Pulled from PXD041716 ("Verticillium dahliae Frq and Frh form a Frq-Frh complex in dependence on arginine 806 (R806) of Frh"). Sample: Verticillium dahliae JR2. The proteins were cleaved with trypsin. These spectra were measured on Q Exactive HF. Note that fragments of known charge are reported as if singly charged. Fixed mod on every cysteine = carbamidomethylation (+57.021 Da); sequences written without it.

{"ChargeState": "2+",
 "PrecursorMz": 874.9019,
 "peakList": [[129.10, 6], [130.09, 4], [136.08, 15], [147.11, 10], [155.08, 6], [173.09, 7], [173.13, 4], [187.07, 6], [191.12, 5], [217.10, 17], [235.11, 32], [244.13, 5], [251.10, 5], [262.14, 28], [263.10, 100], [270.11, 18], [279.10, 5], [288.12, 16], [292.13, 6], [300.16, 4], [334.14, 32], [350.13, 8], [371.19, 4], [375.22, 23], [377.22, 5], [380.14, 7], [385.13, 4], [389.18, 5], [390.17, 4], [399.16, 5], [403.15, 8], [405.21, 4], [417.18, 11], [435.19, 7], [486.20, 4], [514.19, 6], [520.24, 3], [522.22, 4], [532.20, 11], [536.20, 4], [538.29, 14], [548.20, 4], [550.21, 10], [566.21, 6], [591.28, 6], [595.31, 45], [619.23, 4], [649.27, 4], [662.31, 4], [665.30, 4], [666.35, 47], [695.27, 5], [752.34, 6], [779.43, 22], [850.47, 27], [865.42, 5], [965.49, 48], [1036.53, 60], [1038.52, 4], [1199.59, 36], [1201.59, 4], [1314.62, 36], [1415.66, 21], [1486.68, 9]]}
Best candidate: FDATDYADALAGYIDK (very strong)
Mods: none
Theoretical neutral mass: 1747.7941 Da
Mass error: -2.8 ppm
Intensity explained: 86%
Bond coverage: 14 of 15
Observed mass: 1747.789 Da
Stretches of unproven order: F1-D2
Marked peaks: y1-H2O = 129.10 | y1-NH3 = 130.09 | Imm-Y = 136.08 | y1 = 147.11 | int. AT-H2O = 155.08 | int. AT = 173.09 | int. DA = 187.07 | a2 = 235.11 | y2-H2O = 244.13 | int. DY-CO = 251.10 | y2 = 262.14 | b2 = 263.10 | int. DAT-H2O = 270.11 | int. DY = 279.10 | int. DAT = 288.12 | int. AGY = 292.13 | int. DAL = 300.16 | b3 = 334.14 | int. DYA = 350.13 | int. ADAL = 371.19 | y3 = 375.22 | int. TDY = 380.14 | int. DATD = 403.15 | int. LAGY = 405.21 | b4-H2O = 417.18 | b4 = 435.19 | a5 = 522.22 | b5-H2O = 532.20 | y4 = 538.29 | b5 = 550.21 | y5 = 595.31 | y6 = 666.35 | b6-H2O = 695.27 | y7 = 779.43 | y8 = 850.47 | y9 = 965.49 | y10 = 1036.53 | y11 = 1199.59 | y12 = 1314.62 | y13 = 1415.66